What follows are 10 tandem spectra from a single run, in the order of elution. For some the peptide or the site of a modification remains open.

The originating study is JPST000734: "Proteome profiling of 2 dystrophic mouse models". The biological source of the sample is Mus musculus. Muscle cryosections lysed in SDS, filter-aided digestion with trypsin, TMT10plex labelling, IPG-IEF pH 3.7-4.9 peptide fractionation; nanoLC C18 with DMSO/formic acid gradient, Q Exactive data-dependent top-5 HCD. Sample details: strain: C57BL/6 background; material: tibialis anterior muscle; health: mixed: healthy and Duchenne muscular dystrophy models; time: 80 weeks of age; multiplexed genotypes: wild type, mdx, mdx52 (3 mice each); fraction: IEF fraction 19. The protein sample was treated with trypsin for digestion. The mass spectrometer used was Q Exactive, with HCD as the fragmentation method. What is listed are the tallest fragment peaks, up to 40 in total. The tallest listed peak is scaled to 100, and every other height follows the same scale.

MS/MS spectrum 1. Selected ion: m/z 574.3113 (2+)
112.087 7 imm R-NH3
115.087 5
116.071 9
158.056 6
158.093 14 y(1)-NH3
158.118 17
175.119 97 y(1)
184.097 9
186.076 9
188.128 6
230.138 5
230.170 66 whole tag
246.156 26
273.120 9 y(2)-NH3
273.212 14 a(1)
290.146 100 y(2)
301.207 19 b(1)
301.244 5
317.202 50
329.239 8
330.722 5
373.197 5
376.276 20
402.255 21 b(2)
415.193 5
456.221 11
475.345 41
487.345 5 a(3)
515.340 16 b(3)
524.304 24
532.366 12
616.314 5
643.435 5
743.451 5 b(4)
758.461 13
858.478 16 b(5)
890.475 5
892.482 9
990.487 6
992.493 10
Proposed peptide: (tmt)-ATLK(succ)DDR
Reliability: probable, 90%

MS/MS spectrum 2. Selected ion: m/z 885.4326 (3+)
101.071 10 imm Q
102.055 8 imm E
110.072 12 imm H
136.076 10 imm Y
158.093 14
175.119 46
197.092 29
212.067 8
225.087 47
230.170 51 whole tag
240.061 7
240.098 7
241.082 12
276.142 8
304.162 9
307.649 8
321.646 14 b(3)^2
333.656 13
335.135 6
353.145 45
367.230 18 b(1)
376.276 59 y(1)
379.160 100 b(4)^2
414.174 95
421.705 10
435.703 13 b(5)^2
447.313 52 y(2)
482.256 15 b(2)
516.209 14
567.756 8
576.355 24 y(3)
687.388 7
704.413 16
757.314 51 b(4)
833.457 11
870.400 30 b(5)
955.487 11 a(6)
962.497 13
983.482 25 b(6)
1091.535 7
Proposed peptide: (tmt)-HDC(cam)DLLREQYEEEMEAK(tmt) with an M+1 precursor
Reliability: probable, 90%

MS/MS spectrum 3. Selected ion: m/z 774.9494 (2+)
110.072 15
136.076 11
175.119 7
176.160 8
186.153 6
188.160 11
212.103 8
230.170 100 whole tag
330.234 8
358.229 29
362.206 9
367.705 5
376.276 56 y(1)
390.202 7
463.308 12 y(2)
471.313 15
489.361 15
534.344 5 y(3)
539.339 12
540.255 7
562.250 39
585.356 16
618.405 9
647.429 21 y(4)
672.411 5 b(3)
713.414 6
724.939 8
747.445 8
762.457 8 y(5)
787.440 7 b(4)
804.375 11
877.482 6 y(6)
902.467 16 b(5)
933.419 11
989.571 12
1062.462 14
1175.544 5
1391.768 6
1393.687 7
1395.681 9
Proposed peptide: (tmt)-TLK(succ)DDLASK(tmt)
Reliability: probable, 85%
Lower-ranked matches: another sequence or form (outside chance, 15%)

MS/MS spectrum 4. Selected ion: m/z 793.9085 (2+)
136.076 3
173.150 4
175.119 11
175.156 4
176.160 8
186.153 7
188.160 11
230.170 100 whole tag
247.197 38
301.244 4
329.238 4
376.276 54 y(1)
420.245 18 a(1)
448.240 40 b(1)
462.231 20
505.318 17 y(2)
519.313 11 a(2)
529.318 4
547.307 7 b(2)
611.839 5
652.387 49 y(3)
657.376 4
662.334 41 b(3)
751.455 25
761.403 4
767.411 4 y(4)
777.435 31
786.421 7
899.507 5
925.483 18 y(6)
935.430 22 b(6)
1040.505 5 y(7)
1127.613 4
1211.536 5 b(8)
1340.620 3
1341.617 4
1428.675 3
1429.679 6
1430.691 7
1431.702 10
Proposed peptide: (tmt)-W(diox)VDGTDFEK(tmt)
Reliability: probable, 90%

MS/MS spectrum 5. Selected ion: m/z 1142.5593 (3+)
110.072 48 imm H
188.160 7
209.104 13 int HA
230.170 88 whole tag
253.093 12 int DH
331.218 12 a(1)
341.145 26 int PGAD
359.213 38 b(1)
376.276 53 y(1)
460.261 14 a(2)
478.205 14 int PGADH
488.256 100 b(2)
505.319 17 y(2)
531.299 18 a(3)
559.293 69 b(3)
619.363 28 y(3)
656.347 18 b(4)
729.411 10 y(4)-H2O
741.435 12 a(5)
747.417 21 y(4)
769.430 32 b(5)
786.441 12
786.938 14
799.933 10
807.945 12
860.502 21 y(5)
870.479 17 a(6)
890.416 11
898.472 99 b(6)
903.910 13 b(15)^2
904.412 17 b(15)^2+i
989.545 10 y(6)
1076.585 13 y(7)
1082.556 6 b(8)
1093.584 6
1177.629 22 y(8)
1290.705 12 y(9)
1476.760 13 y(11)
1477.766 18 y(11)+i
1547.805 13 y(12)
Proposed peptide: (tmt)-EEAPLEPSC(cam)SPGADHAAGEITSEIQNEK(tmt) with an M+1 precursor
Reliability: secure, 99%

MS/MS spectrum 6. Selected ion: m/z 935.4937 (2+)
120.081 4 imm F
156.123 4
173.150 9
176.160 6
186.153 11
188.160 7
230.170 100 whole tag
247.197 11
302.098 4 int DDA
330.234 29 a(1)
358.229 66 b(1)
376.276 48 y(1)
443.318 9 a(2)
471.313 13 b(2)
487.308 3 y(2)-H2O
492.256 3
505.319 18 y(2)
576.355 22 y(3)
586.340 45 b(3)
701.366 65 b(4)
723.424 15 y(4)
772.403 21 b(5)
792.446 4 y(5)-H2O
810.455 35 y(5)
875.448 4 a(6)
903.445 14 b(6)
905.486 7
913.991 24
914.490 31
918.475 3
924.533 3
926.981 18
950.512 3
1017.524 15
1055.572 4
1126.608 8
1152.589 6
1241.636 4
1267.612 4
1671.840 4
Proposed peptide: (tmt)-QIDDAMRSFAEK(tmt) with an M+1 precursor
Reliability: probable, 90%

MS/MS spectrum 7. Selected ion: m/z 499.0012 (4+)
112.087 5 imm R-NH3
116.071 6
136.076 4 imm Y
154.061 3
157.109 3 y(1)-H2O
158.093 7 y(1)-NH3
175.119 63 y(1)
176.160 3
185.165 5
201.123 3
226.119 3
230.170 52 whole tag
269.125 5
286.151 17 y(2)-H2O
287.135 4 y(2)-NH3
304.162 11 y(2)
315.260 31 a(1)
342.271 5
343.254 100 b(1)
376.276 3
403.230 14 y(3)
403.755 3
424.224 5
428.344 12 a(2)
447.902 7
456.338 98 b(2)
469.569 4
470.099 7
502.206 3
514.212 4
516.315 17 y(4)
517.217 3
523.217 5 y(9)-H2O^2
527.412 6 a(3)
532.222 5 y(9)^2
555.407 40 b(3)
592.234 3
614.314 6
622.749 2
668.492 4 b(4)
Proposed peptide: (tmt)-IIVIM(ox)DSYGSDLVER, carrying a calcium ion in place of two protons (+37.947 Da) at an undetermined site
Reliability: probable, 90%

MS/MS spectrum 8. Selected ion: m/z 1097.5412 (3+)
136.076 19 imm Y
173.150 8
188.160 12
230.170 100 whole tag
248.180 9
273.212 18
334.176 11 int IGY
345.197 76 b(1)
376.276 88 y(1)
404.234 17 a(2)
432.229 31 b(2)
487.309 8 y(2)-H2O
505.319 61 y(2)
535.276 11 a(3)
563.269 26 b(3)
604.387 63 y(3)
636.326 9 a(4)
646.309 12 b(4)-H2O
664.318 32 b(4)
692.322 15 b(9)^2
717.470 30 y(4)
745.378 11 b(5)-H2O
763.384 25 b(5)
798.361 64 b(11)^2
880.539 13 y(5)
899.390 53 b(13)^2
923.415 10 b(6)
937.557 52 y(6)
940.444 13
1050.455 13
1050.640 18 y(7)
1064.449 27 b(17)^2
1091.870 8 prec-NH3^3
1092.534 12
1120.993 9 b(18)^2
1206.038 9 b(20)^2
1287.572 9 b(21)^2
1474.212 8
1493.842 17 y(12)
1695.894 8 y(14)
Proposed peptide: (tmt)-DSMTVC(cam)W(kyn)NRPDSDGGSEIIGYIVEK(tmt)
Reliability: probable, 85%
Lower-ranked matches: another sequence or form (outside chance, 15%)

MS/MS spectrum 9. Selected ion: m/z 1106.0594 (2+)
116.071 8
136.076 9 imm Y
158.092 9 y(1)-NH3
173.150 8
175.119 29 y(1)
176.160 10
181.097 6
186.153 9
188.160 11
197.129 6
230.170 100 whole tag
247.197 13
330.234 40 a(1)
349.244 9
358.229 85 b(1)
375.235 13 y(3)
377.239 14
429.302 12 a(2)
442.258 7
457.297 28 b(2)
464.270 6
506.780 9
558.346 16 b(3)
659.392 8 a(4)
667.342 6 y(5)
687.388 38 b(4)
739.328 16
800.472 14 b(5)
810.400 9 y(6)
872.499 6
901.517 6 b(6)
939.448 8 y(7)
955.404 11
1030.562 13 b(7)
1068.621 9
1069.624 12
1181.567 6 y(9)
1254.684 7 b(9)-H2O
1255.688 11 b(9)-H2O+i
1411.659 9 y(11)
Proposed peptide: (tmt)-QVTEITEIEEE(me)YEISR
Reliability: favoured, 80%
Lower-ranked matches: another sequence or form (outside chance, 20%)

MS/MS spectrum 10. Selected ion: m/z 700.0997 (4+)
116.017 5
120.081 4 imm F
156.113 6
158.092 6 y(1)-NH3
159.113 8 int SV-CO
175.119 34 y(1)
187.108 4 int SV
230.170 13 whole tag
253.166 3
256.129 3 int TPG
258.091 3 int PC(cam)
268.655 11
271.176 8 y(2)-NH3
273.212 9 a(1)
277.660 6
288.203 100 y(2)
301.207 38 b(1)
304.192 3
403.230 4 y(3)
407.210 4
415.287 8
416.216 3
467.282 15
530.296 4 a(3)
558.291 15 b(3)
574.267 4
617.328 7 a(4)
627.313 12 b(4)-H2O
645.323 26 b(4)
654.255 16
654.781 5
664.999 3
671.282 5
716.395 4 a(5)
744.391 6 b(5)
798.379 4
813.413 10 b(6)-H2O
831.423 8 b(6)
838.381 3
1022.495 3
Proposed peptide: (tmt)-APC(cam)SVSVLDTPGPPINFVFEDIR plus a calcium ion in place of two protons (+37.947 Da), site not determined
Reliability: uncertain, 40%
Lower-ranked matches: another sequence or form (uncertain, 60%)